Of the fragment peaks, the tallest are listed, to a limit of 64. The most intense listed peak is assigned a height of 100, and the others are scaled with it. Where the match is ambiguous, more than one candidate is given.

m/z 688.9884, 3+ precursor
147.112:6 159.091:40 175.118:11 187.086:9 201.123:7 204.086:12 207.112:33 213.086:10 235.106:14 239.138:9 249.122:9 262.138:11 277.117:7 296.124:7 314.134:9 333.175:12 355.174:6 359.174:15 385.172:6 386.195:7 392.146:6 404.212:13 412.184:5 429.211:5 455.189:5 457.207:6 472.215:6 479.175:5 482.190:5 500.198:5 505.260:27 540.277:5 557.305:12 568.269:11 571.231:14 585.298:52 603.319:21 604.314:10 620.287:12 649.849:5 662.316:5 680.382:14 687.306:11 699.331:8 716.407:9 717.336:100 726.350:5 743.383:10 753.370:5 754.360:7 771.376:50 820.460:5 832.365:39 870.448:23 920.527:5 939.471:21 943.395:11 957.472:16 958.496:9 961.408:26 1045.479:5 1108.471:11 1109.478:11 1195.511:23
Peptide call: KGDNGIWVSFEDPDTAADK, 99%
PTMs: none; Mass error: -0.1 ppm; Share of listed intensity explained: 79%; Cleavages seen: 14 of 18; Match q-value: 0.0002; Protein: Imaginal disk growth factor 6 (Idgf6, Q23997); Protein positions: 391-409; Species: Drosophila melanogaster; Observed mass: 2063.943 Da
Marked peaks:
717.34 y(7)
585.30 b(6)
771.38 b(7)
159.09 imm W
832.37 y(8)
207.11 SF-CO internal
505.26 y(5)
961.41 y(9)
870.45 b(8)
1195.51 y(11)
939.47 b(9)-H2O
957.47 b(9)
359.17 y(7)(2+)
235.11 SF internal
571.23 PDTAAD internal
404.21 y(4)
333.18 y(3)
620.29 y(6)
557.31 a(6)
1109.48 y(10) M+1
262.14 y(2)
943.40 y(9)-H2O
1108.47 y(10)
568.27 b(6)-NH3
743.38 a(7)
213.09 DP internal
249.12 FE-CO internal
314.13 PDT internal
699.33 y(7)-H2O
277.12 FE internal
296.12 PDT-H2O internal
754.36 b(7)-NH3
386.20 b(7)(2+)
147.11 y(1)
385.17 PDTA internal
472.22 b(5)
392.15 FED internal
455.19 b(5)-NH3
479.18 SFED internal
753.37 b(7)-H2O

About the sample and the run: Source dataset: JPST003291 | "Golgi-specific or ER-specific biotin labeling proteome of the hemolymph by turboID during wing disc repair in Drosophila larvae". In terms of species, the sample is from Drosophila melanogaster. Conditions of this sample: material: larval hemolymph; genotype: fat body Mgat2-V5-TurboID (Golgi-targeted); treatment: wing disc ablation. The protein sample was treated with trypsin for digestion. Acquisition details: instrument Q Exactive, fragmentation HCD.